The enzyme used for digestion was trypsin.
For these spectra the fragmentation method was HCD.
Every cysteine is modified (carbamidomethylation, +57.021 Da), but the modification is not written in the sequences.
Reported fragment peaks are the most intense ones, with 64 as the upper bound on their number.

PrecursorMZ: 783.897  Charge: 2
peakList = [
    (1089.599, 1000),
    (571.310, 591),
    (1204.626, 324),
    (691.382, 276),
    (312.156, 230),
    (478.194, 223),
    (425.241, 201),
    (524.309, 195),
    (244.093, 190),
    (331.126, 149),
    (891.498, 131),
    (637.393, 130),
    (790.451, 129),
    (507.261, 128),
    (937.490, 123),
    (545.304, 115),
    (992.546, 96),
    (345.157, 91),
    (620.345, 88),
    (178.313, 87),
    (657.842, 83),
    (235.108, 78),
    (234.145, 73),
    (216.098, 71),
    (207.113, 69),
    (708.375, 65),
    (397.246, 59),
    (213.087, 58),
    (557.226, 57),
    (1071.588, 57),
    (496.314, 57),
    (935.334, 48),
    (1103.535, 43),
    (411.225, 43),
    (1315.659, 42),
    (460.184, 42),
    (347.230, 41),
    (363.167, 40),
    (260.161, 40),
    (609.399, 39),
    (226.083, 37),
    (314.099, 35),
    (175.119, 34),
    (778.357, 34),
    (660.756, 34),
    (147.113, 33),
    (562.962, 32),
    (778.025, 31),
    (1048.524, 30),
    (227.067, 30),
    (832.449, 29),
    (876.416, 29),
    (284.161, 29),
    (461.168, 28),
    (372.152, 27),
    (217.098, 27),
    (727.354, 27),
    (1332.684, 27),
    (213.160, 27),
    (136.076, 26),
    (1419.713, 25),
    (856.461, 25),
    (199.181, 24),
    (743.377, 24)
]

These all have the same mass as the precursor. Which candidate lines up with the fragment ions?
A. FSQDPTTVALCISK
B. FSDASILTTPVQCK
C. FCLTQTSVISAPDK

FSQDPTTVALCISK, candidate A. The b and y ions that match come to 18 for A, 4 for B and 2 for C.

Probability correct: 99%
Annotated peaks: y1+ 147.113; y2+ 234.145; y3+ 347.230; y4+ 507.261; y5+ 620.345; y6+ 691.382; y7+ 790.451; y8+ 891.498; y9+ 992.546; y10+ 1089.599; y10++ 545.304; y11+ 1204.626; y12+ 1332.684; y13+ 1419.713; b2+ 235.108; b3+ 363.167; b4+ 478.194; b8+ 876.416; y10-H2O+ 1071.588; y12-H2O++ 657.842; b2-H2O+ 217.098; b3-H2O+ 345.157; b4-H2O+ 460.184; b4-NH3+ 461.168; a2+ 207.113; DP internal 213.087; SQ internal 216.098; QD internal 244.093; SQD internal 331.126